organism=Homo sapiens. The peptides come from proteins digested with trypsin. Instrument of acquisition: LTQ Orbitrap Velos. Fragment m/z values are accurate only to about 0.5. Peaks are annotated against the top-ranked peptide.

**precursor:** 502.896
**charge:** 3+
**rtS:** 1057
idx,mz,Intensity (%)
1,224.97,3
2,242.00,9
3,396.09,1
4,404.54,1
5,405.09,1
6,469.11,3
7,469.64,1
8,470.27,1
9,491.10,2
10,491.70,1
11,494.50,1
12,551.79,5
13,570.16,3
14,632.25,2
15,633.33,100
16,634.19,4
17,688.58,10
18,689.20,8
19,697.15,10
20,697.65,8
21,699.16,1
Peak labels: 224.97 b2-NH3 | 242.00 b2 | 469.11 b7++ | 551.79 y8++ | 570.16 y4 | 633.33 y9++ | 688.58 y10-H2O++ or y10-NH3++ | 697.15 y10++
Possible sequences:
#1 IQYYCHEPYYK 99%
PTMs: none | Formula: C72H95N15O19S | Monoisotopic mass: 1505.6649 Da | Backbone bonds with an ion: 4 of 10 | From protein: Complement C1r subcomponent (C1R, P00736) | Protein's organism: Homo sapiens